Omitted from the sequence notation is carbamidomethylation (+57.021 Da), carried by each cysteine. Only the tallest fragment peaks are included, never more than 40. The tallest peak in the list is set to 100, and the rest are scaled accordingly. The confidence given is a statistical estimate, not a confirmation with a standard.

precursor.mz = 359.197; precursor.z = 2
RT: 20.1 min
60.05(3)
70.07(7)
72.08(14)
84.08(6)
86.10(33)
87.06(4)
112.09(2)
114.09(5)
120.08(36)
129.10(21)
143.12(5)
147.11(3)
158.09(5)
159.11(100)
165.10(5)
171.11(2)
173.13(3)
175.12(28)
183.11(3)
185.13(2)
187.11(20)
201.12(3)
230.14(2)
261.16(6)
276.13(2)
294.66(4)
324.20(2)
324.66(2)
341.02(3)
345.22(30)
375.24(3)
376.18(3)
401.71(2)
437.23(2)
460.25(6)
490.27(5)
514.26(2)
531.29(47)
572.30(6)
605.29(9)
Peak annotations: a2 at 159.11; y5 at 531.29; imm. L/I at 86.10; y3 at 345.22; y1 at 175.12; b2 at 187.11; imm. V at 72.08; y4 at 460.25; y1-NH3 at 158.09; int. VA-CO at 143.12; a1 at 60.05; imm. R-NH3 at 112.09; int. VA at 171.11; y5-NH3 at 514.26
Potential peptides:
- SVADGLR, secure
Mods: none; Elemental formula: C29H52N10O11; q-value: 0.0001; Protein match: Leu/Ile/Val/Thr-binding protein putative signal peptide (FRAAL1482, Q0RQN5); Location: 219-225

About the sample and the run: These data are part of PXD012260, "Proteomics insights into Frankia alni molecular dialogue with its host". The sample comes from Frankia alni ACN14a. Digest: trypsin. Instrument used: Q Exactive.